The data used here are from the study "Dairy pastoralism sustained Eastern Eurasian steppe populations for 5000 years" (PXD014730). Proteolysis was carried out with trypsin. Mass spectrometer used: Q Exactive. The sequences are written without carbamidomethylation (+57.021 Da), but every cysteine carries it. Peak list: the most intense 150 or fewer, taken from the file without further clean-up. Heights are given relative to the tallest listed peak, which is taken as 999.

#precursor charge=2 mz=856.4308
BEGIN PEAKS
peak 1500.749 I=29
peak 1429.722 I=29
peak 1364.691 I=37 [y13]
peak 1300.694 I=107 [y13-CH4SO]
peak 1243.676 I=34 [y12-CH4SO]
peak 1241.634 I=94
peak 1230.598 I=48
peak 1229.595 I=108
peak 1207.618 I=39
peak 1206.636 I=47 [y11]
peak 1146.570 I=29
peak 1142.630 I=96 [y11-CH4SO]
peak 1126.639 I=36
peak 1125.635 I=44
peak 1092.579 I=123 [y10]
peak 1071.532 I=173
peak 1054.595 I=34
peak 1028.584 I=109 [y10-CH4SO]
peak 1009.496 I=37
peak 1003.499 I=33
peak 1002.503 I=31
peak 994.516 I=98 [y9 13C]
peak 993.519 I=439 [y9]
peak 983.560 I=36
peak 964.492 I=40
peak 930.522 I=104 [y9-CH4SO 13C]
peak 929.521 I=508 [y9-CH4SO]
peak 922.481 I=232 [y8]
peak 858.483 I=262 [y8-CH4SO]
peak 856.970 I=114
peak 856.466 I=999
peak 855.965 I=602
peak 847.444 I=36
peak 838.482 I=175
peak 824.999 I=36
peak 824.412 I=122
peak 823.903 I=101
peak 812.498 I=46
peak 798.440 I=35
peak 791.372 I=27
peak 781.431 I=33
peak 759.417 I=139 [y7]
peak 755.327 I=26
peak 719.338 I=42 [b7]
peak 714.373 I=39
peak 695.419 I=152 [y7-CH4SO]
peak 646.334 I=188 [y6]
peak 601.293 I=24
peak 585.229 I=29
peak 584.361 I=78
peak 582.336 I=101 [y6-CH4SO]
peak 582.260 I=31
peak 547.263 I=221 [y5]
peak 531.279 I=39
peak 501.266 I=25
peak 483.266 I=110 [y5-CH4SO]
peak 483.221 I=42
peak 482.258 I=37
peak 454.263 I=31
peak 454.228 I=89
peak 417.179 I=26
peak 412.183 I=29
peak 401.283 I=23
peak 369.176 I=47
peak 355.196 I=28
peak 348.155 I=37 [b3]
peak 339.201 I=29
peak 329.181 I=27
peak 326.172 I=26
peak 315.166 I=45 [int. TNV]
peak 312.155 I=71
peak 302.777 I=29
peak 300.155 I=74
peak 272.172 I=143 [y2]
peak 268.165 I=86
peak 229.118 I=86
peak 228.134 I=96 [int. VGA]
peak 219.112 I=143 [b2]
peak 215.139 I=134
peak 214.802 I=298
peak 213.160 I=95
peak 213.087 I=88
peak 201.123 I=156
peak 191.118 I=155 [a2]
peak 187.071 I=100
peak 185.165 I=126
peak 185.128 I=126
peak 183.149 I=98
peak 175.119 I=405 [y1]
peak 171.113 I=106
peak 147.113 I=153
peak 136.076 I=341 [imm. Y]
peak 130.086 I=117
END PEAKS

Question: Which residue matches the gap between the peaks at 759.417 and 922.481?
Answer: Taking the difference yields 163.064, in agreement with tyrosine (Y), residue mass 163.063.

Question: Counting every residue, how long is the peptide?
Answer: Peptide length = 16 residues.

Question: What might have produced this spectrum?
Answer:
1) AFEGTNVAYLVGAM(+15.99)PR | 0.99
Further peaks fit a co-eluting peptide: VIASTGLDLEPEELAR, charge 2, m/z 856.96; its peaks: 213.160 is b2, 714.373 is y6, 1071.532 is y9, 1241.634 is y11, 1429.722 is y13, 1500.749 is y14